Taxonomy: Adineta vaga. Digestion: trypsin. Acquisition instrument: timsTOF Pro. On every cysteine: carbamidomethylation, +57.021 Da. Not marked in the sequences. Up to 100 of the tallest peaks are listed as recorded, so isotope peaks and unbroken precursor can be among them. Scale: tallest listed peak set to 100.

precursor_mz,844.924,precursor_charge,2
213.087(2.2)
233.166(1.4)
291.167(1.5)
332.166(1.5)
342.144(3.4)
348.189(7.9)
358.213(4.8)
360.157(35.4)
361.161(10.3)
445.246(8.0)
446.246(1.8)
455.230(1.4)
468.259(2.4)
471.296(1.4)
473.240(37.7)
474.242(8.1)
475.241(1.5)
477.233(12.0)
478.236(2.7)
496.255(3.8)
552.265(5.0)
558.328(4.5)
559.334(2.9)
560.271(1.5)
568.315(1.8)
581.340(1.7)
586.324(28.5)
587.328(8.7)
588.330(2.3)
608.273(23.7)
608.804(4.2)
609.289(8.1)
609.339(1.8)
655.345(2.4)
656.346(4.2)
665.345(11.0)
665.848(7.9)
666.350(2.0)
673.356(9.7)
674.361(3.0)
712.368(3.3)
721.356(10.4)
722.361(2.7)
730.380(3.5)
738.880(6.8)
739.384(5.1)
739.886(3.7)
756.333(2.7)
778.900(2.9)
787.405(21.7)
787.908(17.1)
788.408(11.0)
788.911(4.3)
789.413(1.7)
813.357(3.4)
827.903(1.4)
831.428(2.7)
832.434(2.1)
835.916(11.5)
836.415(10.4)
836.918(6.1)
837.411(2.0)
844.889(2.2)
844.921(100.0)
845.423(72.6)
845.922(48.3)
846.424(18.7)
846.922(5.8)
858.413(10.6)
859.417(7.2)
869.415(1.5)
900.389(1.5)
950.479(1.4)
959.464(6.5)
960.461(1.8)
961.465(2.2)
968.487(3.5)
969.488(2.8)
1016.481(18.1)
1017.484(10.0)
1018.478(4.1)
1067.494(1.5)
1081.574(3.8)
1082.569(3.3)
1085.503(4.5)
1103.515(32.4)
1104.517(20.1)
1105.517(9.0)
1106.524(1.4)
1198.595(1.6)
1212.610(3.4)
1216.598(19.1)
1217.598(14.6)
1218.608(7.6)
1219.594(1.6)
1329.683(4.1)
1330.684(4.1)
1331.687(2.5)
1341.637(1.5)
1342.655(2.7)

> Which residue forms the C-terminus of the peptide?
K, that is, lysine.

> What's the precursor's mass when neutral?
In daltons, 1687.833, from (m/z − 1.00728) × 2.

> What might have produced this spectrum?
#1 DPFLLSGTHIMEGSGK | 0.99

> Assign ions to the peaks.
prec 2+ at 844.921; prec 2+ iso1 at 845.423; prec 2+ iso2 at 845.922; b4 at 473.240; b3 at 360.157; y11 at 1103.515; b5 at 586.324; y6 at 608.273; y15 2+ at 787.405; y11 iso1 at 1104.517; y12 at 1216.598; prec 2+ iso3 at 846.424; y10 at 1016.481; y15 2+ iso1 at 787.908; y12 iso1 at 1217.598; y5 at 477.233; prec-H2O 2+ at 835.916; y15 2+ iso2 at 788.408; y13 2+ at 665.345; y8 at 858.413; prec-H2O 2+ iso1 at 836.415; y7 at 721.356; b3 iso1 at 361.161; y10 iso1 at 1017.484; b6 at 673.356; y11 iso2 at 1105.517; b5 iso1 at 587.328; b4 iso1 at 474.242; a4 at 445.246; y13 2+ iso1 at 665.848; y4 at 348.189; y12 iso2 at 1218.608; y8 iso1 at 859.417; y14 2+ at 738.880; y9 at 959.464; prec-H2O 2+ iso2 at 836.918; y14 2+ iso1 at 739.384; y11 2+ at 552.265; PFL internal at 358.213; a5 at 558.328; y11-H2O at 1085.503; y15 2+ iso3 at 788.911; y12 2+ at 608.804; y13-H2O 2+ at 656.346; y13 at 1329.683; y13 iso1 at 1330.684; b10 at 1081.574; y14 2+ iso2 at 739.886; b7 at 730.380; b9 at 968.487; b3-H2O at 342.144; b11 at 1212.610; b10 iso1 at 1082.569; b7-H2O at 712.368; b6 iso1 at 674.361; y15-NH3 2+ at 778.900; a5 iso1 at 559.334; b9 iso1 at 969.488; y7 iso1 at 722.361; y5 iso1 at 478.236; b8 at 831.428; y13 iso2 at 1331.687; b6-H2O at 655.345; b5 iso2 at 588.330; b2 at 213.087; b8 iso1 at 832.434; y13 2+ iso2 at 666.350; a4 iso1 at 446.246; y9 iso1 at 960.461; b5-H2O at 568.315; y12-H2O at 1198.595; y3 at 291.167; b4 iso2 at 475.241; b12 at 1341.637; PFLL internal at 471.296; b4-H2O at 455.230; b9-H2O at 950.479; y11 iso3 at 1106.524

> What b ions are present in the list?
b2, b3, b4, b5, b6, b7, b8, b9, b10, b11 and b12.